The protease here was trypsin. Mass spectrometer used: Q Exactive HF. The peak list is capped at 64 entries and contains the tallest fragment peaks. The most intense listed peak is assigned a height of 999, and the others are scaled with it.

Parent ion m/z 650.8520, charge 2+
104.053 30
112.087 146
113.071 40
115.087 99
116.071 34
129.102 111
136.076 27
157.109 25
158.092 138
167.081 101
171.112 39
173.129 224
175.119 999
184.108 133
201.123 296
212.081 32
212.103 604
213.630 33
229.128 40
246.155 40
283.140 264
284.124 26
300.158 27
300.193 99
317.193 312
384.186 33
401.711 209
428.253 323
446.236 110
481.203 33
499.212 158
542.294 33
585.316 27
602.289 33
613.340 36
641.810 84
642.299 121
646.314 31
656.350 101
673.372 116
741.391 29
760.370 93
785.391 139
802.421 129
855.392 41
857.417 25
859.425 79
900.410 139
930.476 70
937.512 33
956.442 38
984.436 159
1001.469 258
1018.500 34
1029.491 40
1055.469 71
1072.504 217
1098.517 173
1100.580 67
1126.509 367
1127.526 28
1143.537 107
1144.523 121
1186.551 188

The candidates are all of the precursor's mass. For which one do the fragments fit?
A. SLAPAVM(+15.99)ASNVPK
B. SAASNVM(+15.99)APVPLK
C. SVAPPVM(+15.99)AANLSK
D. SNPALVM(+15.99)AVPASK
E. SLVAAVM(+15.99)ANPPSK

Option E, SLVAAVM(+15.99)ANPPSK.

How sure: 99%
Fragment matches:
104.053 → immonium M
129.102 → y1-H2O
173.129 → a2
201.123 → b2
300.193 → b3
428.253 → y4
542.294 → y5
613.340 → y6
741.391 → b8-H2O
760.370 → y7
859.425 → y8
930.476 → y9
937.512 → y10-CH4SO
1100.580 → y11